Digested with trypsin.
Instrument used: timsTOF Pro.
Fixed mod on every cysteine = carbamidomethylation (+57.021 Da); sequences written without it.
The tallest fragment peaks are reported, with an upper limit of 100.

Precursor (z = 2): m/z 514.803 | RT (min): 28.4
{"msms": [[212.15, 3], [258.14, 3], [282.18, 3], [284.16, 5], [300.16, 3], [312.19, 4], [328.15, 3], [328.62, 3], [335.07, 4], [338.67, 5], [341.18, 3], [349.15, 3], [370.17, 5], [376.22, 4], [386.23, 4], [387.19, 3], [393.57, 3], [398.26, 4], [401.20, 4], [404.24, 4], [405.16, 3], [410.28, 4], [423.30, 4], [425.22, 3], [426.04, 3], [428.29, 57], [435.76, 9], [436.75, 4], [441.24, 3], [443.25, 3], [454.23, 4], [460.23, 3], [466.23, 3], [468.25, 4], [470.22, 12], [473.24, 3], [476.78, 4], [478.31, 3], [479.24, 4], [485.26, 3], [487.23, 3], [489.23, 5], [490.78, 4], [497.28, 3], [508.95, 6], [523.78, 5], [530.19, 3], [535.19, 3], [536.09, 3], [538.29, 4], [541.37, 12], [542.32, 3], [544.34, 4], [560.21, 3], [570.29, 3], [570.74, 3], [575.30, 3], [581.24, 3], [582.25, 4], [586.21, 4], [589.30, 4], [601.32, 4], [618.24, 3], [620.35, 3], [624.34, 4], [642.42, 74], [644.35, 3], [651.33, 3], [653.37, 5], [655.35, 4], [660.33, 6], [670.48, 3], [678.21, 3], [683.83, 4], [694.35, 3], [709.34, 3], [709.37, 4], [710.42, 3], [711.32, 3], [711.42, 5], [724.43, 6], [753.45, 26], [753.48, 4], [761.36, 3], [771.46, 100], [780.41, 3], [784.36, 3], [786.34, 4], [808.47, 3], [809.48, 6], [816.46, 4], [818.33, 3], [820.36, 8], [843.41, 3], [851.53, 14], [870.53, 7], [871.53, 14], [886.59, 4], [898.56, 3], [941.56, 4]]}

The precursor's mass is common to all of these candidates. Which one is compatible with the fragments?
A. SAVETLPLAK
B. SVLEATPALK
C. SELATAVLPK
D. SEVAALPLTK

(A)

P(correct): 0.99
Matched peaks: 771.46: y7, 642.42: y6, 428.29: y4, 753.45: y7-H2O, 470.22: b5-H2O, 541.37: y5, 435.76: y8²⁺, 870.53: y8, 941.56: y9, 401.20: int AVET, 410.28: y4-H2O, 312.19: int TLP, 386.23: y7²⁺, 601.32: b6, 258.14: b3, 300.16: int AVE, 443.25: int VETL, 282.18: int PLA, 387.19: b4